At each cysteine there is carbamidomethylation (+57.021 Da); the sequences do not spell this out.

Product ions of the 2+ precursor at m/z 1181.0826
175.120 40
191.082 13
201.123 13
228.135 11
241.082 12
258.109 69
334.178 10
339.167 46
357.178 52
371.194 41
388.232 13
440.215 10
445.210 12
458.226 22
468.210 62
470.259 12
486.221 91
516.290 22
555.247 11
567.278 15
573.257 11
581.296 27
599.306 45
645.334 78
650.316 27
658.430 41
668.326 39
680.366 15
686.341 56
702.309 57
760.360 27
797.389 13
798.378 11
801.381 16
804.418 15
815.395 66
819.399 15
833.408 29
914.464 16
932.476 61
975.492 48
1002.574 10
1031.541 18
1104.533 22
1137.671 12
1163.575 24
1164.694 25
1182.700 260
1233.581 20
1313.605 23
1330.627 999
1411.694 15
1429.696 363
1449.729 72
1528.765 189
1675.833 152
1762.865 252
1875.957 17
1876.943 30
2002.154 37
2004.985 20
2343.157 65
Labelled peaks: y1 at 175.120, y4 at 388.232, y5 at 516.290, y6 at 645.334, y7 at 760.360, y9 at 975.492, y10 at 1104.533, y11 at 1233.581, y12 at 1330.627, y13 at 1429.696, y14 at 1528.765, y15 at 1675.833, y16 at 1762.865, y17 at 1875.957, y18 at 2004.985, b3 at 357.178, b4 at 486.221, b5 at 599.306, b6 at 686.341, b7 at 833.408, b8 at 932.476, b9 at 1031.541, y12-NH3 at 1313.605, y13-H2O at 1411.694, b3-H2O at 339.167, b4-H2O at 468.210, b5-H2O at 581.296, b6-H2O at 668.326, b7-H2O at 815.395, b8-H2O at 914.464, a2 at 201.123, a4 at 458.226, VQ internal at 228.135, QE internal at 258.109, SFV internal at 334.178, QEL internal at 371.194
First choice: EVQELSFVVPEESKDEQAAAR
Estimated probability: 98%
Monoisotopic mass: 2360.1496 Da | Precursor mass error: +0.5 ppm | Matched intensity: 79% | Backbone bonds with an ion: 15 of 20 | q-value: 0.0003 | Taxon: Streptomyces rimosus | Order not shown by the fragments: E1-Q3, S13-K14

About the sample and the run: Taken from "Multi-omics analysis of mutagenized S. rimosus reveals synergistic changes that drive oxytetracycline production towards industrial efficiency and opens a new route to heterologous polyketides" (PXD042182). The sample material stems from Streptomyces rimosus subsp. rimosus. The protease here was trypsin. The peptides were measured on Q Exactive HF. These are deconvoluted peaks, so an ion of higher charge, the precursor included, can appear at its 1+ m/z.